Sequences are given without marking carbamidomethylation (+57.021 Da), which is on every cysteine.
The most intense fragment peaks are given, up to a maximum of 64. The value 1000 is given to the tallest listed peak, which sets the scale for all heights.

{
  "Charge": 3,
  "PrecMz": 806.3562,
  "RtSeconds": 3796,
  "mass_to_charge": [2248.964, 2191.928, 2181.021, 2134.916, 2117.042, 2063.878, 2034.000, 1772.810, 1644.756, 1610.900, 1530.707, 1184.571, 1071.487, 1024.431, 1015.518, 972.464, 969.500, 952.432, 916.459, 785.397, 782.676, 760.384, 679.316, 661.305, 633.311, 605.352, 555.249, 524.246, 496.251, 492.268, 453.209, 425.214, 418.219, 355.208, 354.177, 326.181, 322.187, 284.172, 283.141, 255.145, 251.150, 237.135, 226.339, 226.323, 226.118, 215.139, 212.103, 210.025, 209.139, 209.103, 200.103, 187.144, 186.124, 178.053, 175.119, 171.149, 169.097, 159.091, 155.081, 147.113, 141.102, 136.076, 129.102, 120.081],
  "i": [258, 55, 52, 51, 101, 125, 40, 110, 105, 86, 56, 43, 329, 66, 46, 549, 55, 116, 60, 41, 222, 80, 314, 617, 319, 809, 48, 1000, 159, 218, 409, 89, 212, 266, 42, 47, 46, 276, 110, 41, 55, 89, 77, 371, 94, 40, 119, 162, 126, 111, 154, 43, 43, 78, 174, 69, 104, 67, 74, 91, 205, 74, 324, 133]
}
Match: APGGACMQNAMQLDPDRADGWR
Posterior probability: 99%
Mods: only the fixed ones
Elemental formula: C98H153N33O33S3
Calculated monoisotopic mass: 2416.0471 Da
Mass error: -0.1 ppm
Matched intensity: 28%
Cleavages seen: 13 of 21
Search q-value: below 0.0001
Protein: ADP-ribosylhydrolase ARH1 (Adprh, Q02589)
Location: 103-124
Taxon: Rattus norvegicus
Assignments: 141.102 = a2 | 159.091 = immonium W | 169.097 = b2 | 175.119 = y1 | 212.103 = int. PGG | 226.118 = b3 | 255.145 = a4 | 283.141 = b4 | 326.181 = a5 | 354.177 = b5 | 418.219 = y3 | 555.249 = int. PDRAD | 760.384 = y6 | 782.676 = y21^3 | 952.432 = y16^2 | 972.464 = y8 | 1530.707 = y13 | 1644.756 = y14 | 1772.810 = y15 | 2063.878 = y17 | 2134.916 = y18 | 2191.928 = y19 | 2248.964 = y20

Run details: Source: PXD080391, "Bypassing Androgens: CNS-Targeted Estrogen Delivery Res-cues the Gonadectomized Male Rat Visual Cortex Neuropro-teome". Sample: Rattus norvegicus. The study asks how androgen deprivation by orchiectomy changes the visual cortex proteome of male Brown Norway rats. It also tests whether brain-targeted estradiol delivery from DHED prodrug eye drops reverses these changes. The discovery comparison is intact (naive) versus orchiectomized rats, n=5 each; a second set compares orchiectomized rats given DHED or vehicle eye drops for 21 days. Conditions of this sample: strain: Brown Norway; material: visual cortex. Protein cleavage by trypsin. Note that the instrument was Orbitrap Exploris 480.